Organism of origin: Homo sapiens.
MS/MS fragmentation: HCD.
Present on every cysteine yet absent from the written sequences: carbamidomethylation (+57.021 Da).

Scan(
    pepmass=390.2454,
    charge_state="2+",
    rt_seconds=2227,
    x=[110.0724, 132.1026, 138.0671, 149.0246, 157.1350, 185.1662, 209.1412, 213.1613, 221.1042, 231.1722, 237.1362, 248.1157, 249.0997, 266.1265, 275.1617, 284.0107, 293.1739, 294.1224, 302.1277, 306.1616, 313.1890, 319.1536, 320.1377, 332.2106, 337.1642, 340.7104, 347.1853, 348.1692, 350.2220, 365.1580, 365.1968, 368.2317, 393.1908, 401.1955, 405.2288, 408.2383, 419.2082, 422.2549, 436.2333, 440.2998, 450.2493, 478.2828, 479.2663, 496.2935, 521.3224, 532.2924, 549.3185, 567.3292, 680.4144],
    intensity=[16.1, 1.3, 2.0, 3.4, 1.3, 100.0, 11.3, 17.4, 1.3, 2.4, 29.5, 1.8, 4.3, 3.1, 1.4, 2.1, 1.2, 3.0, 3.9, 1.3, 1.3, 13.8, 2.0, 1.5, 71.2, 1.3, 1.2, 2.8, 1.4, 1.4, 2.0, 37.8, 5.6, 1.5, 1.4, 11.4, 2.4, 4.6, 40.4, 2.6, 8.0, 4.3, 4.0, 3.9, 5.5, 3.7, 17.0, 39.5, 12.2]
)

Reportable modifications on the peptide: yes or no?
No reportable modification.

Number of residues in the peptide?
Number of residues: 7.

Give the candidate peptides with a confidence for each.
VIAQHVL
Est. probability: 0.99

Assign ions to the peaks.
immonium H 110.0724 | y1 132.1026 | a2 185.1662 | HV-CO internal 209.1412 | b2 213.1613 | y2 231.1722 | HV internal 237.1362 | QH internal 266.1265 | b5 2+ 275.1617 | IAQ internal 313.1890 | AQH internal 337.1642 | y6 2+ 340.7104 | y3-H2O 350.2220 | QHV internal 365.1968 | y3 368.2317 | AQHV internal 436.2333 | IAQH internal 450.2493 | y4-H2O 478.2828 | y4-NH3 479.2663 | y4 496.2935 | a5 521.3224 | b5-NH3 532.2924 | b5 549.3185 | y5 567.3292 | y6 680.4144

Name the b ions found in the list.
b2 and b5.

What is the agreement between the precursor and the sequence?
The theoretical m/z is 390.2423, which gives an error of +7.8 ppm.